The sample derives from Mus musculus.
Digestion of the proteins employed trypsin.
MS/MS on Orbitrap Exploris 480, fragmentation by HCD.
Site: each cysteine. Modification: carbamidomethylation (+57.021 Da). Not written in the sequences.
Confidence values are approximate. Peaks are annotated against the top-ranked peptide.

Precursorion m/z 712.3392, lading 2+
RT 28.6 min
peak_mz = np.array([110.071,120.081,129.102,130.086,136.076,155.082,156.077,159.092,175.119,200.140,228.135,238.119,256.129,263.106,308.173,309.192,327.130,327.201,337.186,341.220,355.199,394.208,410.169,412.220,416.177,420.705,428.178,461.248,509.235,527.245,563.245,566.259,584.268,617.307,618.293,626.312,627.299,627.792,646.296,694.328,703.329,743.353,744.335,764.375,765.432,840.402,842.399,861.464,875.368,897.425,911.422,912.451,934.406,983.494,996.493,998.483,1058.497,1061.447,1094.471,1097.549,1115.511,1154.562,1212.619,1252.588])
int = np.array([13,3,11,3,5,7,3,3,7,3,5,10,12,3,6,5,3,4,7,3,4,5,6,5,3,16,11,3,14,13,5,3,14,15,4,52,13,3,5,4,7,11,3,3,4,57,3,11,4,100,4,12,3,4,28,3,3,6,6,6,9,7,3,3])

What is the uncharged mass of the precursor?
1422.664 Da [(m/z − 1.00728) × 2].

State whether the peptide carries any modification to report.
Modifications to report: none.

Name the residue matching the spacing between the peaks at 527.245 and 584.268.
With a residue mass of 57.021, glycine (G) matches the gap of 57.023.

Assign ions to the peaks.
897.425: y9
840.402: y8
626.312: y13++
996.493: y10
420.705: y8++
617.307: y13-H2O++
509.235: b6-H2O
584.268: b7
527.245: b6
256.129: internal PGT
743.353: y7
428.178: b5
238.119: internal PGT-H2O
1154.562: y12
155.082: internal PG
175.119: y1
703.329: prec-H2O++
1097.549: y11
410.169: b5-H2O
412.220: internal PGTVG
646.296: y6
355.199: internal PGTV
566.259: b7-H2O
327.130: b4

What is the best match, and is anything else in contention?
GDPGTVGPPGPMGER - 0.99

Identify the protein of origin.
Collagen alpha-2(V) chain (Col5a2, Q3U962), residues 505 to 519.

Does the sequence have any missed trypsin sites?
Missed sites: 0.

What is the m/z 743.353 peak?
m/z 743.353 represents y7, namely the last 7 residues (PGPMGER), charge 1+.

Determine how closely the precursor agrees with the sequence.
Error +5.4 ppm vs. calculated m/z 712.3354.